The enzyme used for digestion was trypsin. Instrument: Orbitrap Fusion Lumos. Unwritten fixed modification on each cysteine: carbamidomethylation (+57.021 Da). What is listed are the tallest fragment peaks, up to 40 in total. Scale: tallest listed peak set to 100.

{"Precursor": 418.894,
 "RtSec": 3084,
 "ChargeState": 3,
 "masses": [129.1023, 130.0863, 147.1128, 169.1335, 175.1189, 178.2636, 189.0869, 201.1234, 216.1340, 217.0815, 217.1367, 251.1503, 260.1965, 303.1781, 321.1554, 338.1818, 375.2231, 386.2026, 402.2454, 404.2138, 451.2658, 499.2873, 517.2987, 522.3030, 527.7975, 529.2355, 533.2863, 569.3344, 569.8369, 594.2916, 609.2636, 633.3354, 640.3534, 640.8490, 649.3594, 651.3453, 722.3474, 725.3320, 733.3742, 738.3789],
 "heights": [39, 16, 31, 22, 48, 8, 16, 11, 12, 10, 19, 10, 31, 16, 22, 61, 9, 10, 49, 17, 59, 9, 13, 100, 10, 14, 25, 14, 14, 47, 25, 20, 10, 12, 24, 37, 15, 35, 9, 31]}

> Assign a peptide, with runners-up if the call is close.
1) SKTSISEAIYR: 99%

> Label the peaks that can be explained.
y1: 175.1189
internal TS: 189.0869
internal SI: 201.1234
b2: 216.1340
internal SE: 217.0815
y2-NH3: 321.1554
y2: 338.1818
b4-H2O: 386.2026
b4: 404.2138
y3: 451.2658
b5-H2O: 499.2873
b5: 517.2987
y4: 522.3030
y5-H2O: 633.3354
y5: 651.3453
b7: 733.3742
y6: 738.3789

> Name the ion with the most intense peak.
The peak at m/z 522.3030 belongs to y4, i.e. the last 4 residues (AIYR), charge 1+.